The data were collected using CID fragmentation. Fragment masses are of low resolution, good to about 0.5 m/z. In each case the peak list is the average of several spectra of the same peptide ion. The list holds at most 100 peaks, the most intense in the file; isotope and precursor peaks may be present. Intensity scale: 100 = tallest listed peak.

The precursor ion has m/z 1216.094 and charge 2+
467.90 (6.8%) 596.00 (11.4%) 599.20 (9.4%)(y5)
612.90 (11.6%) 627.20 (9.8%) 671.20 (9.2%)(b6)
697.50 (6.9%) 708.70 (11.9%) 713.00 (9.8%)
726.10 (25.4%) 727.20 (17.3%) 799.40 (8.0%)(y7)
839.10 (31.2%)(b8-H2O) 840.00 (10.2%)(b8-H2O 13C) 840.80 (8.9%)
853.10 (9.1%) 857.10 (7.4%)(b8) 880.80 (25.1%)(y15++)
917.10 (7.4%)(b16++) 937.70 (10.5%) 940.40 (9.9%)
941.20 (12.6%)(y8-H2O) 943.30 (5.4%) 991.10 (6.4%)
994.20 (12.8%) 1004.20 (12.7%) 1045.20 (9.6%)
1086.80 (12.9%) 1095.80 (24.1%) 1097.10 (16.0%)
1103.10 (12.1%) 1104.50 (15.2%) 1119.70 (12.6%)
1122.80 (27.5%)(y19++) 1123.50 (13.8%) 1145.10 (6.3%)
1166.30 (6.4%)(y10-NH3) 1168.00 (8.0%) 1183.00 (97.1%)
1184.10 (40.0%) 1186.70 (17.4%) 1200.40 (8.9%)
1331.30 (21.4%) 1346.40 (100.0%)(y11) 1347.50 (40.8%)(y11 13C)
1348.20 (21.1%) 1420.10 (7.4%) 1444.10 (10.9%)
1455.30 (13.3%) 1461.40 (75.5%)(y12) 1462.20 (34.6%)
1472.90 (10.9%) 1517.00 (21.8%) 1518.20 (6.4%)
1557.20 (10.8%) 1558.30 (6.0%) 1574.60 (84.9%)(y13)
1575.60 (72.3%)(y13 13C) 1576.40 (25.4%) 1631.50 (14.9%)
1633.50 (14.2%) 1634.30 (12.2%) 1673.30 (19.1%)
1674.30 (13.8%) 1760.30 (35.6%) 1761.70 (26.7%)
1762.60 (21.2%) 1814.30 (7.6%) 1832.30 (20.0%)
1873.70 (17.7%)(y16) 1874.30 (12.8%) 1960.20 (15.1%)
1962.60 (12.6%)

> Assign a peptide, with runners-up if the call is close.
1. GEEEIISVLDYSHC[Carbamidomethyl]SLQQVPK (99%)